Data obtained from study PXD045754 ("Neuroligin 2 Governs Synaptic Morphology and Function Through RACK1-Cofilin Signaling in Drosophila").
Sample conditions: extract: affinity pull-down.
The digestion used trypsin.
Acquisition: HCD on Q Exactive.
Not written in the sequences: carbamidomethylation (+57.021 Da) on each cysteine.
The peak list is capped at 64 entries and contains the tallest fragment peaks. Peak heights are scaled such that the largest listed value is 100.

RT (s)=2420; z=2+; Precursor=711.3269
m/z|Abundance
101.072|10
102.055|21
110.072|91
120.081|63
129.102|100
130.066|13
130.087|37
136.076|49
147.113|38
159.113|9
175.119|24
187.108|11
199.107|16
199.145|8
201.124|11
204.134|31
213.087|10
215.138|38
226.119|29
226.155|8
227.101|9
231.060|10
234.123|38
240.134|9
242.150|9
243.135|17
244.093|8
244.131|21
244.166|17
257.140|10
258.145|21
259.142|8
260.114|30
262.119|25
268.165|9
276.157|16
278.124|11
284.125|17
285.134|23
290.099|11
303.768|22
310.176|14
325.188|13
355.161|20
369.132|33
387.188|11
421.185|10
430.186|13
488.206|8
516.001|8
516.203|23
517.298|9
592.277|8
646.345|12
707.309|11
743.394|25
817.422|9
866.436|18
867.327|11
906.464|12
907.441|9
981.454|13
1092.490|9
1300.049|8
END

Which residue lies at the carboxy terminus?
Lysine [K].

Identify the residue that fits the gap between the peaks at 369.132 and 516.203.
The match is phenylalanine (F): gap 147.071, residue mass 147.068.

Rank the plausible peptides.
ACHFYPEGALEK - 0.99

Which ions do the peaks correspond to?
129.10 y1-H2O, 110.07 Imm-H, 120.08 Imm-F, 136.08 Imm-Y, 147.11 y1, 130.09 y1-NH3, 369.13 b3, 743.39 y7, 516.20 b4, 258.15 y2-H2O, 102.06 Imm-E, 355.16 int(PEGA), 284.13 int(PEG), 276.16 y2, 906.46 y8, 646.35 y6, 517.30 y5, 242.15 int(GAL), 488.21 a4

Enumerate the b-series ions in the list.
b3 and b4.

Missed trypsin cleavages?
No missed sites.

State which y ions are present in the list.
y1, y2, y5, y6, y7 and y8.

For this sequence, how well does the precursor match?
Calc. m/z 711.3295, error -3.7 ppm.